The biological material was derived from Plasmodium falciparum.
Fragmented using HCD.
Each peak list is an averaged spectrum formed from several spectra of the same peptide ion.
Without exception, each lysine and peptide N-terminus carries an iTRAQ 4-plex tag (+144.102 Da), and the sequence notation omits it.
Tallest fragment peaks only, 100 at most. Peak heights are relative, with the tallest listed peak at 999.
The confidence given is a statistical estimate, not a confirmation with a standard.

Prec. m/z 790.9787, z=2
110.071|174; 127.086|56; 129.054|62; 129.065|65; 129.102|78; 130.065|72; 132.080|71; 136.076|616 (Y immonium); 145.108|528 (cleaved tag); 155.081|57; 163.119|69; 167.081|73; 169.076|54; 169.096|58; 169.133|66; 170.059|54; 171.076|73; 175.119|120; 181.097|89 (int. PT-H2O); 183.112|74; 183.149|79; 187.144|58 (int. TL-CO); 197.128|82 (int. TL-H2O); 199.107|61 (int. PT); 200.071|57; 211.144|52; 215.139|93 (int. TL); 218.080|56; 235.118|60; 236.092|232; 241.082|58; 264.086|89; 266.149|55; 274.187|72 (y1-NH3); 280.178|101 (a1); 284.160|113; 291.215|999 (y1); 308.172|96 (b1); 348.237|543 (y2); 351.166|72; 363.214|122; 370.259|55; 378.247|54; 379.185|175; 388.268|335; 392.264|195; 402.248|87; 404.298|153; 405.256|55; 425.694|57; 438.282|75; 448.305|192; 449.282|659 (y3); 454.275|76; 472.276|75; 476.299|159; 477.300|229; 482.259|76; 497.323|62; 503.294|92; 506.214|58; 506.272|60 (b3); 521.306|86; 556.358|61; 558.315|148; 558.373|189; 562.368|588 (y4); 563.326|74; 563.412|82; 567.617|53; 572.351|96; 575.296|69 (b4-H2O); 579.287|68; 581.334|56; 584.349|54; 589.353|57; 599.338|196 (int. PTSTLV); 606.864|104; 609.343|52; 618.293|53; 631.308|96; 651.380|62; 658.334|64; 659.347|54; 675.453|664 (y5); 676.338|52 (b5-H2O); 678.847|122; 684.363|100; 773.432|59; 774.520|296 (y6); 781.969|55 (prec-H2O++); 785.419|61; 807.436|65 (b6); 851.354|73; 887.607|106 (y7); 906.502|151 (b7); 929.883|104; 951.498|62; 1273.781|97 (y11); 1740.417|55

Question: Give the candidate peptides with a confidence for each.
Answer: {"YPTSTLVLLTGK": "near certain, 99%"}